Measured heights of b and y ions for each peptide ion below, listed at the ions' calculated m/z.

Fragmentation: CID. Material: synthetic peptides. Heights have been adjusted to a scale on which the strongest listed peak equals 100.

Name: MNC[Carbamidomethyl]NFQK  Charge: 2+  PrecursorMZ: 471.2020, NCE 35
- 696.313 | 100 "y5+"
- 810.356 | 53 "y6+"
- 406.121 | 43 "b3+"
- 246.091 | 30 "b2+"
- 536.283 | 30 "y4+"
- 422.240 | 27 "y3+"
- 795.291 | 27 "b6+"
- 147.113 | 17 "y1+"
- 667.233 | 13 "b5+"
- 275.171 | 10 "y2+"
- 348.660 | 10 "y5++"
- 520.164 | 3 "b4+"

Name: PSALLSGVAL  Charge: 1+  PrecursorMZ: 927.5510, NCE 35
- 725.419 | 100 "b8+"
- 796.456 | 73 "b9+"
- 482.297 | 20 "b5+"
- 626.351 | 17 "b7+"
- 569.329 | 14 "b6+"
- 369.213 | 5 "b4+"
- 559.345 | 4 "y6+"
- 672.429 | 3 "y7+"
- 743.466 | 1 "y8+"

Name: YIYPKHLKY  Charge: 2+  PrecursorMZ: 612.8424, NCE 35
- 522.305 | 100 "b8++"
- 474.769 | 83 "y7++"
- 785.467 | 77 "y6+"
- 948.530 | 52 "y7+"
- 277.155 | 37 "b2+"
- 915.509 | 30 "b7+"
- 531.311 | 18 "y8++"
- 310.176 | 12 "y2+"
- 440.218 | 12 "b3+"
- 560.319 | 12 "y4+"
- 423.260 | 5 "y3+"
- 344.711 | 4 "y5++"
- 393.237 | 4 "y6++"
- 688.414 | 4 "y5+"
- 458.258 | 2 "b7++"
- 802.425 | 2 "b6+"
- 665.366 | 1 "b5+"